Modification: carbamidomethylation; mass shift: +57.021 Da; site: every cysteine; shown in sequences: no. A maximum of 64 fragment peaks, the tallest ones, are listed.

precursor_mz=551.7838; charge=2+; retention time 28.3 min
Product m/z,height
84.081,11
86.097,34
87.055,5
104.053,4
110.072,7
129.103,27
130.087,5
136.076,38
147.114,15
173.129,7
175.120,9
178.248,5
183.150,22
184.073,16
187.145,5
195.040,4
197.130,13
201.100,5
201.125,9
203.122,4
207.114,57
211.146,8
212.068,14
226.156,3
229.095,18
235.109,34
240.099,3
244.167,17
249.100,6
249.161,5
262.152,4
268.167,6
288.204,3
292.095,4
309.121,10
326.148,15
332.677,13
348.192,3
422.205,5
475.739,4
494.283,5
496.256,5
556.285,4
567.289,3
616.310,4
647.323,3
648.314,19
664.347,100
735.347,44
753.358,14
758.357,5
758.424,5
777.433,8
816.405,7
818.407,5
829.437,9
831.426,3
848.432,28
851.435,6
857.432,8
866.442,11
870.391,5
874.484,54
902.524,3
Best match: NNPLPAAYSR, probability 99%
Modified residues: none | Chemical formula: C48H75N15O15 | Monoisotopic mass: 1101.5567 Da | Precursor mass error: -3.3 ppm | Explained intensity: 56% | Precursor neutral mass: 1101.553 Da | Order not fixed by the main ion series: A7-Y8
Ions assigned: 86.097 = L/I immonium; 87.055 = a1; 136.076 = Y immonium; 175.120 = y1; 183.150 = PL-28 internal; 201.100 = a2; 207.114 = AY-28 internal; 211.146 = PL internal; 212.068 = b2-17; 229.095 = b2; 235.109 = AY internal; 262.152 = y2; 309.121 = b3-17; 326.148 = b3; 332.677 = y6(2+); 422.205 = b4-17; 496.256 = y4; 567.289 = y5; 647.323 = y6-17; 664.347 = y6; 777.433 = y7; 874.484 = y8

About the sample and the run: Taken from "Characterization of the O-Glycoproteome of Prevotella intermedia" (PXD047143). The sample was obtained from Prevotella intermedia ATCC 25611 = DSM 20706. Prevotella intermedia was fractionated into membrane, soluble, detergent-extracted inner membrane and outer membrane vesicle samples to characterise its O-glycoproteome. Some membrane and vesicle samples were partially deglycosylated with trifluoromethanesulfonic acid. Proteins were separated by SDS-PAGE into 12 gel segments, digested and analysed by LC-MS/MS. Sample conditions: strain: ATCC 25611. Peptides were produced with trypsin as the protease. The peptides were measured on Orbitrap Fusion Lumos.